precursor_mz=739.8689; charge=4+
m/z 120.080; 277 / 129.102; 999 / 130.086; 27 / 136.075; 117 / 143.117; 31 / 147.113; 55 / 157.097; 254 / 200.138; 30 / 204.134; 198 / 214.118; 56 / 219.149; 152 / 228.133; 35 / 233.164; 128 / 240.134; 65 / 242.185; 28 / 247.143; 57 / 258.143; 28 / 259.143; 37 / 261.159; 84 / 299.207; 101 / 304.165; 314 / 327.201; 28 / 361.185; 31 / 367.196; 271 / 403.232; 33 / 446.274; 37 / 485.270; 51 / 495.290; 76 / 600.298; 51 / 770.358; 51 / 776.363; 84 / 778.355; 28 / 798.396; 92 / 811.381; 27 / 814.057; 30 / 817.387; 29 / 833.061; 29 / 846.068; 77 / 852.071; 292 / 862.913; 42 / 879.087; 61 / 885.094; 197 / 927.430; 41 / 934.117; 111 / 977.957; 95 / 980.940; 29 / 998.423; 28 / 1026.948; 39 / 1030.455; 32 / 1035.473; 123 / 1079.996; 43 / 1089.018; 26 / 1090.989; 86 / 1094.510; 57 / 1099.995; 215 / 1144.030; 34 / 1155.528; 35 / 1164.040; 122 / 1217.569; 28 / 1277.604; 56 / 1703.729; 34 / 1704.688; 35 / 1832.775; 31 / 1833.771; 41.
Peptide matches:
- (carb)-IFVGGIKEDTEEYNLRDYFEKYGK | high
Modified residues: carbamylation on the N-terminus | Elemental formula: C135H198N32O43 | Precursor error: +5.9 ppm | Backbone bonds with an ion: 16 of 23 | From protein: Heterogeneous nuclear ribonucleoprotein A3 (HNRNPA3, P51991) | Protein positions: 128-151 | Organism: Homo sapiens | Observed mass: 2955.446 Da
Explained peaks: 120.080 -> immonium F | 129.102 -> a1 | 130.086 -> y1-17 | 136.075 -> immonium Y | 147.113 -> y1 | 157.097 -> b1 | 200.138 -> int. NL-28 | 204.134 -> y2 | 214.118 -> int. VGG | 219.149 -> int. FV-28 | 228.133 -> int. NL | 240.134 -> int. KE-18 | 242.185 -> int. IK | 247.143 -> int. FV | 258.143 -> int. KE | 299.207 -> int. GIK | 304.165 -> b2 | 327.201 -> int. VGGI | 361.185 -> int. FVGG | 367.196 -> y3 | 403.232 -> b3 | 495.290 -> y4 | 776.363 -> y18^3+ | 798.396 -> y12^2+ | 814.057 -> y19^3+ | 833.061 -> y20^3+ | 852.071 -> y21^3+ | 862.913 -> y13^2+ | 885.094 -> y22^3+ | 927.430 -> y14^2+ | 934.117 -> y23^3+ | 977.957 -> y15^2+ | 1035.473 -> y16^2+ | 1090.989 -> y17-18^2+ | 1099.995 -> y17^2+ | 1155.528 -> y18-17^2+ | 1164.040 -> y18^2+ | 1277.604 -> y21^2+

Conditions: The analysed material came from Homo sapiens. Conditions of this sample: clinical group: histologically normal; time: fetal; material: testis; extract: basic reversed-phase peptide fractionation; method: basic reversed-phase fractionation, LTQ Orbitrap Elite; fraction: 26. Enzyme used for proteolysis: trypsin. Fragmentation was done with HCD.